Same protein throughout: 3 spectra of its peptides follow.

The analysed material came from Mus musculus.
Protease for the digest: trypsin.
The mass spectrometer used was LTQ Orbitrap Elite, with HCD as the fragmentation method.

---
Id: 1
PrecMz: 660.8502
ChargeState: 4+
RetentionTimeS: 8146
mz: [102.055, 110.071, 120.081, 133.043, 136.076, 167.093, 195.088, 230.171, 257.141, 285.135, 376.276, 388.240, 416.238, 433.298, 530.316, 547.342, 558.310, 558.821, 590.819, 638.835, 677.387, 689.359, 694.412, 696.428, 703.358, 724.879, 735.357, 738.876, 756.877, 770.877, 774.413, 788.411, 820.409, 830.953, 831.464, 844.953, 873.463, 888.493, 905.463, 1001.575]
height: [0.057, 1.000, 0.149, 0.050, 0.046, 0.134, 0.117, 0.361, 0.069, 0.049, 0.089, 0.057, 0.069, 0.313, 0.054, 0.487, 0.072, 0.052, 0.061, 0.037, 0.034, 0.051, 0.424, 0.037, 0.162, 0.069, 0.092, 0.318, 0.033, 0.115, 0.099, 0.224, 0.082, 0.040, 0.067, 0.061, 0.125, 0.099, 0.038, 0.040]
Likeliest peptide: [TMT6plex]-M[Oxidation]ESTEK[TMT6plex]C[Carbamidomethyl]EAVIGHFNGK[TMT6plex], 99%
Fragment matches: [(102.06, "Imm-E"), (110.07, "Imm-H"), (120.08, "Imm-F"), (133.04, "Imm-C(cam)"), (167.09, "internal-GH-CO"), (195.09, "internal-GH"), (230.17, "intact tag"), (257.14, "internal-HF-CO"), (285.14, "internal-HF"), (376.28, "y1"), (416.24, "y5^2"), (433.30, "y2"), (530.32, "y3-NH3"), (547.34, "y3"), (590.82, "b6^2"), (677.39, "y4-NH3"), (694.41, "y4"), (735.36, "b8^2"), (770.88, "b9^2"), (820.41, "b10^2"), (831.46, "y5"), (888.49, "y6"), (905.46, "b12^2"), (1001.58, "y7")]

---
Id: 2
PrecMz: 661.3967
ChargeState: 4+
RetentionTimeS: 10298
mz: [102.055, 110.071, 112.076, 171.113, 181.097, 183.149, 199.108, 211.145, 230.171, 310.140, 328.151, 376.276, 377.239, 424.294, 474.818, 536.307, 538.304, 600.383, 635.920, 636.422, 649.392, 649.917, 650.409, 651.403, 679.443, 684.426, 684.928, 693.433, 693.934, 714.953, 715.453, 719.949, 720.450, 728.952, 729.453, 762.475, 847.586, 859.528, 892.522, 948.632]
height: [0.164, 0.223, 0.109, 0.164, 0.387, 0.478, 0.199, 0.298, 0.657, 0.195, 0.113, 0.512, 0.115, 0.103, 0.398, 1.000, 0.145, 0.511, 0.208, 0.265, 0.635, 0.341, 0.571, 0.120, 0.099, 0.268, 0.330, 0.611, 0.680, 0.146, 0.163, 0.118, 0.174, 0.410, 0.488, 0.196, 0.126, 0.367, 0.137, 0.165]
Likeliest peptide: [TMT6plex]-FIK[TMT6plex]TPPGVSAPTEPLLC[Carbamidomethyl]K[TMT6plex], 99%
Fragment matches: [(102.06, "Imm-E"), (171.11, "internal-TP-CO"), (181.10, "internal-TP-H2O"), (183.15, "internal-PL-CO"), (199.11, "internal-TP"), (211.15, "internal-PL"), (230.17, "intact tag"), (310.14, "internal-PTE-H2O"), (328.15, "internal-PTE"), (376.28, "y1"), (377.24, "b1"), (424.29, "b3^2"), (474.82, "b4^2"), (536.31, "y2"), (600.38, "b7^2"), (649.39, "y3"), (649.92, "b8^2"), (684.43, "b9-H2O^2"), (684.93, "b9-H2O^2+i"), (693.43, "b9^2"), (693.93, "b9^2+i"), (719.95, "b10-H2O^2"), (720.45, "b10-H2O^2+i"), (728.95, "b10^2"), (729.45, "b10^2+i"), (762.48, "y4"), (847.59, "b3"), (859.53, "y5"), (892.52, "b13^2"), (948.63, "b4")]

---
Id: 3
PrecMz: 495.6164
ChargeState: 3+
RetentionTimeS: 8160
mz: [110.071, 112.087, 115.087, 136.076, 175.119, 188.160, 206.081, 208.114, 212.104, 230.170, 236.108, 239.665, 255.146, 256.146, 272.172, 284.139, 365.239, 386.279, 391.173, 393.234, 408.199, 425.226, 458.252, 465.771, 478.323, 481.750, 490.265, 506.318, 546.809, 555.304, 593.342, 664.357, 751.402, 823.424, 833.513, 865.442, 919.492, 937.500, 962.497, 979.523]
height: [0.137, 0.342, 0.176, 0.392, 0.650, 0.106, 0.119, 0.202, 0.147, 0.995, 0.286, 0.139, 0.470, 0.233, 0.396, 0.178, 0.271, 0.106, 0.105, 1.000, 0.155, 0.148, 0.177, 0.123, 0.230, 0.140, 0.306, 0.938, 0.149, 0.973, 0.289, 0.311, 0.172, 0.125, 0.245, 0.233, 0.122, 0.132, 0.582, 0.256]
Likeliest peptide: [TMT6plex]-YIPNGRPWPR, 99%
Fragment matches: [(112.09, "Imm-R-NH3"), (136.08, "Imm-Y"), (175.12, "y1"), (212.10, "internal-PN"), (230.17, "intact tag"), (255.15, "y2-NH3"), (256.15, "internal-PW-CO"), (272.17, "y2"), (284.14, "internal-PW"), (365.24, "a1"), (393.23, "b1"), (425.23, "internal-PNGR"), (458.25, "y3"), (465.77, "b6^2"), (478.32, "a2"), (481.75, "y8-NH3^2"), (490.27, "y8^2"), (506.32, "b2"), (546.81, "y9^2"), (555.30, "y4"), (751.40, "y6-NH3"), (865.44, "y7-NH3"), (962.50, "y8-NH3"), (979.52, "y8")]

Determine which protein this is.
RNA-binding motif, single-stranded-interacting protein 1 (Rbms1, Q91W59).

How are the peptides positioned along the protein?
MESTEKCEAVIGHFNGK (188-204), FIKTPPGVSAPTEPLLCK (205-222), YIPNGRPWPR (237-246).

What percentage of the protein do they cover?
11% (45 of 403 residues).